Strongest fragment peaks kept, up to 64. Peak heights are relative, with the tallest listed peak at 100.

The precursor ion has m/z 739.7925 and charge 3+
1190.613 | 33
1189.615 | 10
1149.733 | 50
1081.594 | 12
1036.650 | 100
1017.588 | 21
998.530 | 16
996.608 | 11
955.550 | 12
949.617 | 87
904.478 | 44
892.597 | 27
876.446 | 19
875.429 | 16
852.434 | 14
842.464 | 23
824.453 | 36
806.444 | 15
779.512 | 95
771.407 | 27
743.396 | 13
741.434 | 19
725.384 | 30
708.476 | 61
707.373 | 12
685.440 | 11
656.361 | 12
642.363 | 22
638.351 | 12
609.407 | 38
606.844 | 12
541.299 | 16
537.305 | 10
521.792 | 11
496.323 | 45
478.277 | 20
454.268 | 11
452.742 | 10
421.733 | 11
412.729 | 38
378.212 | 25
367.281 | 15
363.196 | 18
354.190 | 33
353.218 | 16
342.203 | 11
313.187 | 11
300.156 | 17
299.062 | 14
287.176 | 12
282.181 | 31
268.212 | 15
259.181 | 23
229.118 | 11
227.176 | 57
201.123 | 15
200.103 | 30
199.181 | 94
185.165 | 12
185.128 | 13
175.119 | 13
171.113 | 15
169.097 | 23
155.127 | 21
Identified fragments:
155.127 → y1 +K(+8.01)
268.212 → y2 +I
367.281 → y3 +V
496.323 → y4 +E
609.407 → y5 +L
708.476 → y6 +V
779.512 → y7 +A
892.597 → y8 +L
949.617 → y9 +G
1036.650 → y10 +S
1149.733 → y11 +L
227.176 → b2 +II
199.181 → a2
169.097 → PA internal
171.113 → GL internal
185.128 → AI internal
201.123 → LS internal
229.118 → EV internal
282.181 → IPA internal
342.203 → VLE internal
353.218 → PAIA internal
454.268 → PAIAT internal
Match: IIPAIATTTSVLSGLAVLEVIK(+8.01)
Certainty: 99%
Alternatives: n/a
PTMs: a heavy SILAC label on K22
Formula: C96[13C]6H181N21[15N]2O30
Monoisotopic mass: 2216.3487 Da
Share of listed intensity explained: 52%
Bond coverage: 12 of 21
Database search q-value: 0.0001
Protein: E1 ubiquitin-activating enzyme (Uba1, Q8T0L3)
Residues: 1029-1050
Species: Drosophila melanogaster
Measured neutral mass: 2216.356 Da

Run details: The specimen is from Drosophila melanogaster. Sample conditions: strain: S2R+; material: cells; silac mix: Hakai knockdown (heavy) vs lacZ control knockdown (light), forward. The proteins were cleaved with trypsin. Which instrument and fragmentation? Q Exactive Plus and HCD.